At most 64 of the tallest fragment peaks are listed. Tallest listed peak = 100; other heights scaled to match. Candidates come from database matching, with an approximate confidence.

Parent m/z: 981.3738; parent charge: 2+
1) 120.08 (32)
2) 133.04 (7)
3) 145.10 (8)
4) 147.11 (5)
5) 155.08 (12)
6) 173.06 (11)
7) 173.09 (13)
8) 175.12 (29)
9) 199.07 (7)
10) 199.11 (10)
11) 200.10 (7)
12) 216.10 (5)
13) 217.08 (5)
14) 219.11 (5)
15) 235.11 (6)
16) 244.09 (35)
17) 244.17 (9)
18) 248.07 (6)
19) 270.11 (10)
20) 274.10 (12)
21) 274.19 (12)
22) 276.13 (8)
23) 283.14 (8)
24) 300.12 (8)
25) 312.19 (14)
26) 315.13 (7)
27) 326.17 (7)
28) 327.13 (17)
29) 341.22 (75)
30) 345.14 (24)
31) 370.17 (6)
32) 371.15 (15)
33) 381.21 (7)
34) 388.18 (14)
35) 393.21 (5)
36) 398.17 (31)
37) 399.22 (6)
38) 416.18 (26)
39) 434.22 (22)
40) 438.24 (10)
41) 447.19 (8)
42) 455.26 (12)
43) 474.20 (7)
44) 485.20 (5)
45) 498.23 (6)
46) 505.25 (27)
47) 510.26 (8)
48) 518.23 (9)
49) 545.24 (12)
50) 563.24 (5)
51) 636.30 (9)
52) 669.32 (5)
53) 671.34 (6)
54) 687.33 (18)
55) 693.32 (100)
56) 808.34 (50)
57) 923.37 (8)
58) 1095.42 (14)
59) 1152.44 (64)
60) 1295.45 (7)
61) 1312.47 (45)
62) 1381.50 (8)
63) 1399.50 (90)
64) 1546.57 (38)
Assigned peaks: 120.08 (imm(F)) | 133.04 (imm(C(cam))) | 145.10 (a2) | 155.08 (b2-H2O) | 173.06 (internal DG) | 173.09 (b2) | 175.12 (y1) | 199.07 (internal TD-H2O) | 217.08 (internal TD) | 219.11 (internal AF) | 235.11 (internal FS) | 244.09 (internal DGA) | 248.07 (internal SC(+57.02)) | 270.11 (b3-H2O) | 274.10 (internal TDG) | 274.19 (y2) | 276.13 (internal GAF) | 327.13 (b4-H2O) | 345.14 (b4) | 388.18 (a5) | 398.17 (b5-H2O) | 416.18 (b5) | 434.22 (y3) | 505.25 (y4) | 545.24 (b6-H2O) | 563.24 (b6) | 636.30 (y5) | 693.32 (y6) | 808.34 (y7) | 923.37 (y8) | 1095.42 (y10) | 1152.44 (y11) | 1295.45 (y12-NH3) | 1312.47 (y12) | 1381.50 (y13-H2O) | 1399.50 (y13) | 1546.57 (y14)
Suggested sequence: ATDGAFSC(+57.02)GDGDDGMAC(+57.02)VR
Estimated confidence: confident, 99%
Mass error: -1.0 ppm
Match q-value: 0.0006

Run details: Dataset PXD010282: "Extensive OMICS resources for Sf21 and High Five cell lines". The study's record names Spodoptera frugiperda and Trichoplusia ni. Sample details: strain: Sf21; material: cells; extract: tryptic peptides, high pH reversed-phase prefractionated; method: MaxQuant Andromeda peak list, HCD FTMS. The enzyme used for digestion was trypsin. Charge deconvolution was applied to those fragments whose charge was readable.